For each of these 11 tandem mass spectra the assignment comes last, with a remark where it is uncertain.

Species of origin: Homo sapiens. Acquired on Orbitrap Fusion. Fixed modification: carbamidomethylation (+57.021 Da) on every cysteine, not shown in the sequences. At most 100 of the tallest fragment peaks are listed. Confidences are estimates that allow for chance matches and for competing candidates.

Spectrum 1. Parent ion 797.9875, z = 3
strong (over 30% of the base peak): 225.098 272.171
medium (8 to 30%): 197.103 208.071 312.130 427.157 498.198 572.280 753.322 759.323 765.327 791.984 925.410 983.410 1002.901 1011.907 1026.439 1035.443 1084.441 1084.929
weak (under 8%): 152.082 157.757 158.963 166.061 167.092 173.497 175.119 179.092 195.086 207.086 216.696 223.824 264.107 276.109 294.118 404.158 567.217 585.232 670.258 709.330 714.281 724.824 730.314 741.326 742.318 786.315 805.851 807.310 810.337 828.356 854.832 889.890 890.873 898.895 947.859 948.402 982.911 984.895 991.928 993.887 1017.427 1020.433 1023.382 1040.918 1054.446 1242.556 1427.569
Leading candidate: SHSDASVGSHSSTESEHGSSS[Phospho]PR
Match confidence: fairly confident, 85%
Close rivals: SHSDASVGSHSSTESEHGS[Phospho]SSPR, doubtful, 5%; SHSDASVGSHSSTESEHGSS[Phospho]SPR, doubtful, 5%
Localization is not certain.
Chemical formula: C89H139N32O44P
Residues whose order the peaks leave open: S1-H2, S11-E14, S15-E16, G18-S21
Ions assigned, taking the likeliest candidate: 167.092 int. HG-28, 175.119 y1, 195.086 int. HG, 197.103 a2, 207.086 b2-18, 225.098 b2, 272.171 y2, 294.118 b3-18, 312.130 b3, 404.158 y7^2, 427.157 b4, 498.198 b5, 567.217 b6-18, 572.280 y6-98, 585.232 b6, 670.258 y6, 709.330 y7-98, 714.281 y13^2, 741.326 b8, 765.327 p-98^3, 791.984 p-18^3, 805.851 y16-98^2, 807.310 y7, 810.337 b9-18, 828.356 b9, 854.832 y16^2, 898.895 y18-98^2, 925.410 y9-98, 947.859 y18^2, 983.410 y19^2, 991.928 y20-98^2, 1011.907 b21-98^2, 1023.382 y9, 1035.443 y21-98^2, 1040.918 y20^2, 1054.446 y10-98, 1084.441 y21^2, 1084.929 y21^2 13C, 1242.556 y12-98, 1427.569 y13

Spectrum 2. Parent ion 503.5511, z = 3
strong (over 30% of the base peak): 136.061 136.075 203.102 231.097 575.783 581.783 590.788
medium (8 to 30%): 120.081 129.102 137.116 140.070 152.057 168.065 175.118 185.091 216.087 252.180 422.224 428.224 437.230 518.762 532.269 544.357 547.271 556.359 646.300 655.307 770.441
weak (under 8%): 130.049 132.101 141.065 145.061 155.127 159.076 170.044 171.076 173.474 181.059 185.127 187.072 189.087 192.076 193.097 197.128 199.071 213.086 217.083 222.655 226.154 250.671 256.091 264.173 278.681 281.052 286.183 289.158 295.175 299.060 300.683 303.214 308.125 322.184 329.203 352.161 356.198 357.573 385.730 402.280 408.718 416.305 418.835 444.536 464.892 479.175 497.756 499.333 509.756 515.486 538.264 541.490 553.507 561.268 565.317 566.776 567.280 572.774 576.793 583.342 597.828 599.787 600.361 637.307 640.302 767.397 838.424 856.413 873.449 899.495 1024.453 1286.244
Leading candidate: TESGYGSESS[Phospho]LRR
Match confidence: tentative, 50%
Close rivals: TESGYGSES[Phospho]SLRR, tentative, 50%
Localization is not certain.
Ions assigned, taking the likeliest candidate: 136.075 imm Y, 175.118 y1, 203.102 a2, 213.086 b2-18, 222.655 y3^2, 231.097 b2, 300.683 y5-98^2, 308.125 int. SGY, 408.718 y7-98^2, 437.230 y8-98^2, 518.762 y9-98^2, 547.271 y10-98^2, 590.788 y11-98^2, 600.361 y5-98, 655.307 y12-98^2, 873.449 y8-98

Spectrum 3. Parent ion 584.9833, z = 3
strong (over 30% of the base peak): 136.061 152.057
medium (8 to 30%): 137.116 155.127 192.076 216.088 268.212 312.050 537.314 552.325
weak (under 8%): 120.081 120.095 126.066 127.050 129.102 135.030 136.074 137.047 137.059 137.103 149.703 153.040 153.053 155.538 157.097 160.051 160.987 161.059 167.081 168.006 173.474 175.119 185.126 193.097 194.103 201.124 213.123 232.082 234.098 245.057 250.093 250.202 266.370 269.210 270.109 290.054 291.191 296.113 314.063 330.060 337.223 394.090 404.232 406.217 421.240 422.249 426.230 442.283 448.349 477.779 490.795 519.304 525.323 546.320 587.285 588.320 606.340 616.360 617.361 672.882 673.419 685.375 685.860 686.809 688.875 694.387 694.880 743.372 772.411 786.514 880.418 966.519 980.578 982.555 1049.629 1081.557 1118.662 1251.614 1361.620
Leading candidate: K[Label:13C(6)15N(2)]GVEPSPS[Phospho]PIK[Label:13C(6)15N(2)]PGDIK[Label:13C(6)15N(2)]
Match confidence: confident, 98%
Close rivals: none
Chemical formula: C56[13C]18H126N13[15N]6O26P
Residues whose order the peaks leave open: K1-E4, P7-S8, P12-G13
Ions assigned: 137.116 y1-18, 155.127 y1, 250.202 y2-18, 268.212 y2, 270.109 int. PGD, 291.191 int. K[Label:13C(6)15N(2)]PG, 337.223 y6^2, 404.232 b4-18, 406.217 int. K[Label:13C(6)15N(2)]PGD, 422.249 b4, 442.283 y8^2, 519.304 b5, 525.323 y10-98^2, 537.314 y5, 552.325 p-98^3, 588.320 b6-18, 606.340 b6, 616.360 int. PIK[Label:13C(6)15N(2)]PGD, 617.361 y12-98^2, 673.419 y6, 685.375 b7-18, 685.860 b13^2, 694.387 b14-98^2, 694.880 b14-98^2 13C, 743.372 b14^2, 772.411 b8-98, 786.514 y7, 982.555 b10-98, 1049.629 y10-98, 1118.662 b11-98

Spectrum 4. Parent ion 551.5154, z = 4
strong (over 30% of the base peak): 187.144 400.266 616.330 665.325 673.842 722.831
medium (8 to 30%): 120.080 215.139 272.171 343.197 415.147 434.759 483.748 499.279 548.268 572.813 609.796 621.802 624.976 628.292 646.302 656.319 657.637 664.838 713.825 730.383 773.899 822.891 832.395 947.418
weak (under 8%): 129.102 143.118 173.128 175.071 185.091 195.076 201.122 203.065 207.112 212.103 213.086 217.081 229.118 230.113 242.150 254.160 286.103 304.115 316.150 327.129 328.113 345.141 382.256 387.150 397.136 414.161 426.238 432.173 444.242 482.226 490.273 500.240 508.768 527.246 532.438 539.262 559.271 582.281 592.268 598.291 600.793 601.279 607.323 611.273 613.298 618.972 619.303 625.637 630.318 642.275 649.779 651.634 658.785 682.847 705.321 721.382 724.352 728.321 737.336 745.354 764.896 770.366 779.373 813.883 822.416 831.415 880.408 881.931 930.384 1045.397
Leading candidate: TLQTDSIDSFETQRT[Phospho]PRK
Match confidence: fairly confident, 90%
Close rivals: TLQTDSIDSFET[Phospho]QRTPRK, doubtful, 10%
Localization is not certain.
Chemical formula: C89H148N27O36P
Residues whose order the peaks leave open: T1-L2, T12-T15, P16-K18
Ions assigned, taking the likeliest candidate: 120.080 imm F, 129.102 y1-18, 173.128 int. SI-28, 175.071 int. DS-28, 187.144 a2, 201.122 int. SI, 203.065 int. DS, 212.103 int. QT-18, 215.139 b2, 217.081 int. TD, 229.118 int. ID, 230.113 int. QT, 242.150 int. LQ, 254.160 int. PR, 286.103 int. TDS-18, 304.115 int. TDS, 316.150 int. DSI, 327.129 int. QTD-18, 343.197 b3, 345.141 int. QTD, 382.256 y3-18, 400.266 y3, 426.238 b4-18, 432.173 int. QTDS, 434.759 y7-98^2, 444.242 b4, 482.226 y11^3, 483.748 y7^2, 499.279 y8-98^2, 539.262 y8-18^2, 548.268 y8^2, 559.271 b5, 572.813 y9-98^2, 616.330 y10-98^2, 621.802 y9^2, 628.292 b6-18, 646.302 b6, 656.319 y10-18^2, 665.325 y10^2, 673.842 y11-98^2, 713.825 y11-18^2, 722.831 y11^2, 730.383 y12-98^2, 770.366 y12-18^2, 773.899 y13-98^2, 779.373 y12^2, 813.883 y13-18^2, 822.891 y13^2, 831.415 y14-98^2, 880.408 y14^2, 881.931 y15-98^2

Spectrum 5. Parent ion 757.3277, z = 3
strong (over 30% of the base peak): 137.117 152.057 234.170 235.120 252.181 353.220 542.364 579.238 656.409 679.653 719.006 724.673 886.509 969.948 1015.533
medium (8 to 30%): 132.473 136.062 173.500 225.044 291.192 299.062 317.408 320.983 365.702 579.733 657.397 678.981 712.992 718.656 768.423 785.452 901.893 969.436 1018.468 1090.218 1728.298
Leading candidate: no peptide assigned

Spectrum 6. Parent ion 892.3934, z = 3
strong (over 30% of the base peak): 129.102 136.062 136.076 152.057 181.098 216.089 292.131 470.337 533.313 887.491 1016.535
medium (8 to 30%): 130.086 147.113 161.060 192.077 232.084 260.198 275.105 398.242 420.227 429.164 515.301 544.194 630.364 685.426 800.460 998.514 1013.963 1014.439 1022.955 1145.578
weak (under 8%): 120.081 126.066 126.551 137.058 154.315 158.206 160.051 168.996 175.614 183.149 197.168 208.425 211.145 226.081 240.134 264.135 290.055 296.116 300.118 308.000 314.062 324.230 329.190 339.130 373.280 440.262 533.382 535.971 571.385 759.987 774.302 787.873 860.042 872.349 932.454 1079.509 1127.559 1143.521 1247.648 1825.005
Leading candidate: YQKLPSDEDES[Phospho]GTEESDNTPLLK
Match confidence: leaning, 70%
Close rivals: YQKLPS[Phospho]DEDESGTEESDNTPLLK, doubtful, 25%
Localization is not certain.
Ions assigned, taking the likeliest candidate: 129.102 y1-18, 130.086 y1-17, 136.076 imm Y, 147.113 y1, 183.149 int. LP-28, 211.145 int. LP, 260.198 y2, 264.135 a2, 275.105 b2-17, 292.131 b2, 300.118 int. PSD, 324.230 int. PLL, 373.280 y3, 420.227 b3, 429.164 int. PSDE, 470.337 y4, 515.301 b4-18, 533.313 b4, 544.194 int. PSDED, 571.385 y5, 630.364 b5, 685.426 y6, 800.460 y7, 887.491 y8, 998.514 y9-18, 1016.535 y9, 1022.955 y19-98^2, 1079.509 y20-98^2, 1127.559 y10-18, 1145.578 y10

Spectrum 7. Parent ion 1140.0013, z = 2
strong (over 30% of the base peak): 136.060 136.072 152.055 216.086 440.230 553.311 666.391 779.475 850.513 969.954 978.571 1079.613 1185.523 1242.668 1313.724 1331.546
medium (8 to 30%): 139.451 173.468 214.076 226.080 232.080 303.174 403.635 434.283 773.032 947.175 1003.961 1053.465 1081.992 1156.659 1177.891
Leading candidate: SSSSGS[Phospho]DDYAYTQALLLHQR
Match confidence: doubtful, 30%
Close rivals: SSSS[Phospho]GSDDYAYTQALLLHQR, doubtful, 25%; SSS[Phospho]SGSDDYAYTQALLLHQR, doubtful, 25%; SS[Phospho]SSGSDDYAYTQALLLHQR, doubtful, 10%
Localization is not certain.
Ions assigned, taking the likeliest candidate: 136.072 imm Y, 303.174 y2, 440.230 y3, 553.311 y4, 666.391 y5, 779.475 y6, 850.513 y7, 978.571 y8, 1079.613 y9, 1242.668 y10, 1313.724 y11

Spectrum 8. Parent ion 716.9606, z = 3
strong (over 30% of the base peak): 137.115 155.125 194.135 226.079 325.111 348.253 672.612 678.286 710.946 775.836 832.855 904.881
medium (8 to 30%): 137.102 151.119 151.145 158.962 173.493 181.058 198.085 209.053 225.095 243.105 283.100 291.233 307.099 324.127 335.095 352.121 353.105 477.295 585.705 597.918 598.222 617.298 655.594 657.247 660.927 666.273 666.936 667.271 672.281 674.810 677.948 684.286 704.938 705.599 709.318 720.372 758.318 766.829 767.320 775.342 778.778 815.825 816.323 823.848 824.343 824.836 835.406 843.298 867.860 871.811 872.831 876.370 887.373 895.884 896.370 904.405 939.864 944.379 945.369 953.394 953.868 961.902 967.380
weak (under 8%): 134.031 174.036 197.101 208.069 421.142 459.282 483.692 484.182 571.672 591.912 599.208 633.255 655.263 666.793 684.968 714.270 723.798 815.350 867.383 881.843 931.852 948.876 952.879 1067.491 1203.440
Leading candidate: QNGSNDSDR[Label:13C(6)15N(4)]YS[Phospho]DNEEGK[Label:13C(6)15N(2)]K[Label:13C(6)15N(2)]
Match confidence: confident, 98%
Close rivals: none
Chemical formula: C61[13C]18H124N19[15N]8O40P
Residues whose order the peaks leave open: Q1-N2, G3-S4, R9-S11, N13-E14
Ions assigned: 137.115 y1-18, 155.125 y1, 194.135 int. GK[Label:13C(6)15N(2)], 225.095 b2-18, 226.079 b2-17, 243.105 b2, 283.100 b3-17, 291.233 y2, 348.253 y3, 459.282 y4-18, 477.295 y4, 483.692 b9-18^2, 484.182 b5-17, 598.222 b6-18, 599.208 b6-17, 617.298 y10-98^2, 666.273 y10^2, 674.810 y11-98^2, 684.286 p-98^3, 710.946 p-18^3, 720.372 y6, 723.798 y11^2, 758.318 y12-18^2, 767.320 y12^2, 775.836 y13-98^2, 815.825 y13-18^2, 816.323 y13-17^2, 824.836 y13^2, 832.855 y14-98^2, 835.406 y7, 872.831 y14-18^2, 876.370 y15-98^2, 881.843 y14^2, 904.405 y8-98, 904.881 y16-98^2, 945.369 y16-17^2, 948.876 b17-98^2, 953.868 y16^2, 961.902 y17-98^2, 967.380 b9-17, 1067.491 y9-98

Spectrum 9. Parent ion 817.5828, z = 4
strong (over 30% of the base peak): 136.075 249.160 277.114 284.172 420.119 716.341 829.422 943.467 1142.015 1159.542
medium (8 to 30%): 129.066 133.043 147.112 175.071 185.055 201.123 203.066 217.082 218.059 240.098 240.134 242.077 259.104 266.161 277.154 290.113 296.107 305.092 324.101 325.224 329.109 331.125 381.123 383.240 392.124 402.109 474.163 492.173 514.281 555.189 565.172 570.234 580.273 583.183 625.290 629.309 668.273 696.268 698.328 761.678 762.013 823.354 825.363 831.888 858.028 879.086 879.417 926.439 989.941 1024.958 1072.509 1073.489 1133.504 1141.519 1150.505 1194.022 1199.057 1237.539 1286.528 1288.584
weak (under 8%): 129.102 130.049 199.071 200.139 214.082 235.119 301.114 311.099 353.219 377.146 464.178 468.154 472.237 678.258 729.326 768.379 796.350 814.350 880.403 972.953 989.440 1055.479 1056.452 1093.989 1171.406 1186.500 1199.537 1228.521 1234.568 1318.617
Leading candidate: DSGCYISSGNS[Phospho]DNGKEDLESENLSDMVHK
Match confidence: fairly confident, 85%
Close rivals: DSGCYISS[Phospho]GNSDNGKEDLESENLSDMVHK, doubtful, 10%
Localization is not certain.
Chemical formula: C127H200N37O58PS2
Residues whose order the peaks leave open: D1-S2, G3-C4, S7-D12, N13-L18
Ions assigned, taking the likeliest candidate: 129.102 y1-18, 133.043 imm C(cam), 136.075 imm Y, 147.112 y1, 175.071 a2, 185.055 b2-18, 199.071 int. ES-18, 201.123 int. IS, 203.066 b2, 217.082 int. ES, 218.059 int. GC, 242.077 b3-18, 249.160 int. YI-28, 259.104 int. SGN, 266.161 y2-18, 277.154 int. YI, 284.172 y2, 296.107 int. CY-28, 305.092 int. SGC, 324.101 int. CY, 331.125 int. SEN, 381.123 int. GCY, 383.240 y3, 392.124 a4, 402.109 b4-18, 420.119 b4, 468.154 int. SGCY, 472.237 y8^2, 514.281 y4, 555.189 a5, 565.172 b5-18, 580.273 y10^2, 583.183 b5, 629.309 y5, 668.273 a6, 678.258 b6-18, 696.268 b6, 698.328 y6-18, 716.341 y6, 829.422 y7, 858.028 y23^3, 926.439 y8-17, 943.467 y8, 972.953 y17^2, 1055.479 y9-17, 1072.509 y9, 1150.505 y21-98^2, 1159.542 y10, 1194.022 y22-98^2, 1237.539 y23-98^2, 1286.528 y23^2, 1288.584 y11

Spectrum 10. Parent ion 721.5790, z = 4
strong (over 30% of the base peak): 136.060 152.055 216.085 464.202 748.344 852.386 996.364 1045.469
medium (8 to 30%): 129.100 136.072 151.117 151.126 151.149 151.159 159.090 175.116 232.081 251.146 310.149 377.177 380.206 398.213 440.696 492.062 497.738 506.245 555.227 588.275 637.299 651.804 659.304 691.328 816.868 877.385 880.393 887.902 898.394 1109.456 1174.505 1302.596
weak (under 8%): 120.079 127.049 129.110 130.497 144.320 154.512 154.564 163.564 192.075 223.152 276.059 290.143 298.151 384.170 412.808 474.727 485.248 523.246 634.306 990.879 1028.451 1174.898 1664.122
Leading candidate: HLFSS[Phospho]TENLAAGSWKEPAEGGGLSSDR
Match confidence: tentative, 60%
Close rivals: HLFSST[Phospho]ENLAAGSWKEPAEGGGLSSDR, doubtful, 20%; HLFS[Phospho]STENLAAGSWKEPAEGGGLSSDR, doubtful, 15%
Localization is not certain.
Ions assigned, taking the likeliest candidate: 120.079 imm F, 129.110 imm R, 159.090 imm W, 175.116 y1, 223.152 a2, 251.146 b2, 290.143 y2, 377.177 y3, 380.206 b3-18, 398.213 b3, 464.202 y4, 474.727 y10^2, 485.248 b4, 506.245 b9-98^2, 523.246 y11^2, 555.227 b9^2, 634.306 y6, 651.804 y13^2, 691.328 y7, 748.344 y8, 816.868 y16^2, 852.386 y17^2, 877.385 y9, 887.902 y18^2, 898.394 b8-98, 996.364 b8, 1028.451 y11-17, 1045.469 y11, 1109.456 b9, 1174.505 y12, 1302.596 y13

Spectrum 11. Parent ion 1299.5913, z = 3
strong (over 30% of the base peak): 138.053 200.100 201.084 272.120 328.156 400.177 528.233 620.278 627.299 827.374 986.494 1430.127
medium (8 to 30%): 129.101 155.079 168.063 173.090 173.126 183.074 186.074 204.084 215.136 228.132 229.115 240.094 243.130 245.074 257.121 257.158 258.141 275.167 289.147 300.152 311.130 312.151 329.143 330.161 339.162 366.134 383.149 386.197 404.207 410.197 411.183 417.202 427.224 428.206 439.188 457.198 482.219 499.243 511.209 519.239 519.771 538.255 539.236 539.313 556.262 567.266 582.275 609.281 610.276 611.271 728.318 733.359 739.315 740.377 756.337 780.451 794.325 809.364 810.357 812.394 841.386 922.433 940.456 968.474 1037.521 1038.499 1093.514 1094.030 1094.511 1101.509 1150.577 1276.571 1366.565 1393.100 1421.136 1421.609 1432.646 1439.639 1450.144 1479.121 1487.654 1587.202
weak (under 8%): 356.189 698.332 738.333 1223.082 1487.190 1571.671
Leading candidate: AEAQQVEALPGPSLDQWHRS[Phospho]AGEEEDGPVLTDEQK
Match confidence: tentative, 60%
Close rivals: AEAQQVEALPGPS[Phospho]LDQWHRSAGEEEDGPVLTDEQK, doubtful, 35%
Localization is not certain.
Ions assigned, taking the likeliest candidate: 129.101 y1-18, 155.079 int. PG, 173.090 a2, 183.074 b2-18, 200.100 int. AQ, 201.084 b2, 215.136 int. LT, 228.132 int. QV, 229.115 int. VE, 245.074 int. ED, 257.121 int. QQ, 257.158 y2-18, 258.141 y2-17, 272.120 b3, 275.167 y2, 300.152 int. VEA, 311.130 int. EAQ-18, 312.151 int. LTD-18, 328.156 int. AQQ, 329.143 int. EAQ, 330.161 int. LTD, 339.162 int. PGPS, 356.189 int. QQV, 383.149 b4-17, 386.197 y3-18, 400.177 b4, 404.207 y3, 427.224 int. AQQV, 428.206 int. QVEA, 457.198 int. EAQQ, 511.209 b5-17, 519.239 y4, 528.233 b5, 567.266 int. PGPSLD, 609.281 b6-18, 610.276 b6-17, 611.271 b6-17 13C, 620.278 y5, 627.299 b6, 733.359 y6, 738.333 b7-18, 739.315 b7-17, 756.337 b7, 809.364 b8-18, 810.357 b8-17, 827.374 b8, 922.433 b9-18, 940.456 b9, 968.474 y9-18, 986.494 y9, 1037.521 b10, 1101.509 y10, 1393.100 y24-18^2, 1421.609 y25-18^2, 1430.127 y26-98^2, 1479.121 y26^2